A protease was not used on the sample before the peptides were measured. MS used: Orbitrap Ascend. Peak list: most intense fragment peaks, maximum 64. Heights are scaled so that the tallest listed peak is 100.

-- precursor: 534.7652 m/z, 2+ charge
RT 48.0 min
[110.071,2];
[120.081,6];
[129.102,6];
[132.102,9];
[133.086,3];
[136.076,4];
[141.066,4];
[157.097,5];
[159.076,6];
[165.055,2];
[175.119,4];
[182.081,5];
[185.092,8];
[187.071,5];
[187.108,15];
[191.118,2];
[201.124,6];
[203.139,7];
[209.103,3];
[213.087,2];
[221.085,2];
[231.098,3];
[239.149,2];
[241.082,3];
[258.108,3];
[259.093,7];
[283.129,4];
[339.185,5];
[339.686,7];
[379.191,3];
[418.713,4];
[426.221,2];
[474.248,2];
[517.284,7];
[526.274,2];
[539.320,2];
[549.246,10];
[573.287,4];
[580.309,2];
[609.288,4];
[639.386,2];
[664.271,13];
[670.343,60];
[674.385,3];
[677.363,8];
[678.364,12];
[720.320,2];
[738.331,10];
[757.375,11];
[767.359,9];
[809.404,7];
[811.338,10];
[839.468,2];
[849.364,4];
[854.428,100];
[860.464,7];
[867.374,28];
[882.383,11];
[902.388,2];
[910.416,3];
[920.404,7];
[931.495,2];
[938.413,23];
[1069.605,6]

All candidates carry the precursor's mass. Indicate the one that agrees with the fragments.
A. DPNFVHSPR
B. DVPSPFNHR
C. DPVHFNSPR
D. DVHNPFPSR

(B)
Matched b and y fragment ions: 2 for A, 7 for B, 4 for C and 2 for D.

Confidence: 0.99
Fragment annotation: y7 (854.428) | y5 (670.343) | a2 (187.108) | y6 (757.375) | internal PS (185.092) | Imm-F (120.081) | internal PS-28 (157.097) | y7-18^2+ (418.713) | y1 (175.119) | y4 (573.287) | y6^2+ (379.191) | Imm-H (110.071) | y3 (426.221)
Probable second peptide in the scan: GEAFDGARDM (2+), giving b2 (187.071) | b3 (258.108) | y5 (549.246) | y6 (664.271) | y7 (811.338) | y8 (882.383)